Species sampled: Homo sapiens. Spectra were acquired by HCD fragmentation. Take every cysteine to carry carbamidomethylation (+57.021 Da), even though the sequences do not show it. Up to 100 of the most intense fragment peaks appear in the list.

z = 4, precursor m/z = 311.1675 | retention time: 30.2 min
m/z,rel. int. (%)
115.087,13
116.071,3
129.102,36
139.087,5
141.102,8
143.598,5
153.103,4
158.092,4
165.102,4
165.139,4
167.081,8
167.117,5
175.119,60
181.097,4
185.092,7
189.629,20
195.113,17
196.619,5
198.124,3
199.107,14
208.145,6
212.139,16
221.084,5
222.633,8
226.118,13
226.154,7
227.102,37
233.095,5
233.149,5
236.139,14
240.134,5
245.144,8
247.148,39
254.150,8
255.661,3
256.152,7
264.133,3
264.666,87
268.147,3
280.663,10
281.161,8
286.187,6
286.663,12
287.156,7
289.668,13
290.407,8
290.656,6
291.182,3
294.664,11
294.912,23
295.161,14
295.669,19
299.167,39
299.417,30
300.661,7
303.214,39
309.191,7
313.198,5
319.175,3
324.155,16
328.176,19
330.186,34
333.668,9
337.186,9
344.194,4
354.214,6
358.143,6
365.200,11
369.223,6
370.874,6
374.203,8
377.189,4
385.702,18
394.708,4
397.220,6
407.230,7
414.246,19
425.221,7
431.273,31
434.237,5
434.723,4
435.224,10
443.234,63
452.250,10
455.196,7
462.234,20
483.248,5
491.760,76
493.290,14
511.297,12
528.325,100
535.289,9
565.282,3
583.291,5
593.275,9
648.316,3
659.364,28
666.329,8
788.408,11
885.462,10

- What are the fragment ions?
  y1 +R 175.119; y2 +K 303.214; y3 +Q 431.273; y4 +P 528.325; y4(2+) 264.666; y5 +M 659.364; y5(2+) 330.186; y6 +E 788.408; y6(2+) 394.708; y7 +P 885.462; y7(2+) 443.234; y8(2+) +P 491.760; y8(3+) 328.176; y9(3+) +K 370.874; b5 583.291; y1-NH3 158.092; y2-NH3 286.187; y2-NH3(2+) 143.598; y3-NH3 414.246; y4-NH3 511.297; y4-NH3(2+) 256.152; y6-H2O(2+) 385.702; y7-NH3(2+) 434.723; y8-NH3(2+) 483.248; b5-H2O 565.282; int PP-CO 167.117; int PP 195.113; int PQ-CO 198.124; int PE-CO 199.107; int PQ 226.118; int KP 226.154; int PE 227.102; int PPE 324.155; int PQK 354.214; int PEM 358.143; int KPPE 452.250; int PPEM 455.196

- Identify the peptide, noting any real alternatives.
  MKPPEMPQKR [almost certain, 99%]

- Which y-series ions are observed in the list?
  y1, y2, y3, y4, y5, y6, y7, y8 and y9.

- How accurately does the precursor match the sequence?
  Calculated m/z: 311.1678; error: -0.9 ppm.

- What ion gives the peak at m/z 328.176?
  The signal at m/z 328.176 is annotated y8(3+): the last 8 residues (PPEMPQKR), charge 3+.

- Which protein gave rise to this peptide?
  Forkhead box protein R2 (FOXR2, Q6PJQ5), residues 54 to 63.